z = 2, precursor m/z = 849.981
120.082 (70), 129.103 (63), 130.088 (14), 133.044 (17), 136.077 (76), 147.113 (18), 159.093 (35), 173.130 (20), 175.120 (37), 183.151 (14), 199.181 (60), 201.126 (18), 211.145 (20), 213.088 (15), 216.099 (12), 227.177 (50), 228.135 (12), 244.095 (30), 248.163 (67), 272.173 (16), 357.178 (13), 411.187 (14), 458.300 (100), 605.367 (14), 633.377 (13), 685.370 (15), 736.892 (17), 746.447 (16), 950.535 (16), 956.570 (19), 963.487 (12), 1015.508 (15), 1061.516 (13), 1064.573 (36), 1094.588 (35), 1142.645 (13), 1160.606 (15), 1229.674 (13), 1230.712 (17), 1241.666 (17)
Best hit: LLDQSSVTHLFPITK [99%]
Molecular formula: C78H127N19O23; Theoretical neutral mass: 1697.9352 Da; Residues whose order the peaks leave open: D3-Q4, S6-V7, T8-L10, P12-I13
Ion assignments: y4 458.300 | imm F 120.082 | y2 248.163 | y1-H2O 129.103 | a2 199.181 | b2 227.177 | b10 1094.588 | internal-DQ 244.095 | internal-PI 211.145 | internal-VT-CO 173.130 | y8 956.570 | y1 147.113 | internal-VT 201.126 | y13^2 736.892 | b11 1241.666 | y5 605.367 | internal-PI-CO 183.151 | y1-NH3 130.088 | internal-LDQ 357.178 | y10 1142.645 | y11 1229.674 | b9-H2O 963.487 | internal-QS 216.099

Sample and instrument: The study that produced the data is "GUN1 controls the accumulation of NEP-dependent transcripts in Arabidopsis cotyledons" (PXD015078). The biological material was derived from Arabidopsis thaliana. Soluble proteins from ground 6 DAS seedlings in HEPES buffer, short SDS-PAGE, in-gel trypsin digestion; nanoLC on a 40 cm C18 column, 60 min gradient, Q Exactive HF DDA (top 30). Experimental condition: strain: Col-0; genotype: wild type; material: seedlings (cotyledons); treatment: lincomycin; time: 6 days after sowing; extract: soluble protein fraction. Protease for the digest: trypsin.